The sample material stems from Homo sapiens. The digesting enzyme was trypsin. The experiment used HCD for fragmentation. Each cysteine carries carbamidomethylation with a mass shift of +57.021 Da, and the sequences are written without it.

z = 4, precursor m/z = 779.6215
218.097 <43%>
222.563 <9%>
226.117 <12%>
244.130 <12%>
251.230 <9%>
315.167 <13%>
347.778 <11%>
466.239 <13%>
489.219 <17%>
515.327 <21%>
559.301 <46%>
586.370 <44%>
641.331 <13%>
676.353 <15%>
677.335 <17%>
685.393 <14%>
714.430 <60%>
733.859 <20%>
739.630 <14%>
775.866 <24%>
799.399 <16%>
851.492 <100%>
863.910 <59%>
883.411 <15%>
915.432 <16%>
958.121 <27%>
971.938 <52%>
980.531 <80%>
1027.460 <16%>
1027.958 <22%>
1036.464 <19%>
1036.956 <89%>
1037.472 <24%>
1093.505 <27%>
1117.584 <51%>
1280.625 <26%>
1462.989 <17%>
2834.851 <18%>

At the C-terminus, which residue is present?
Arginine, symbol R.

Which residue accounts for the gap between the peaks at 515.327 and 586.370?
Gap: 71.043 | Match: alanine (A) | Residue mass: 71.037

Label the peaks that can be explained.
515.33: y4, 586.37: y5, 714.43: y6, 851.49: y7, 980.53: y8, 1117.58: y9, 559.30: y9++, 1280.63: y10, 676.35: y11++, 733.86: y12++, 863.91: y14++, 971.94: y16++, 1036.46: y17++, 489.22: b4, 466.24: b8++, 1027.46: y17-H2O++, 1027.96: y17-NH3++, 218.10: a2, 244.13: KD internal, 315.17: KDA internal

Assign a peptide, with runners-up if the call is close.
NMKDAKDKLESEMEDAYHEHQANLLR
Confidence in the match: 99%

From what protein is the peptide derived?
Splicing factor, proline- and glutamine-rich (SFPQ, P23246), residues 511 to 536.

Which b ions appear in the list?
b4 and b8.

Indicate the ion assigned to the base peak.
m/z 851.492 is due to y7, that is, the last 7 residues (HQANLLR), charge 1+.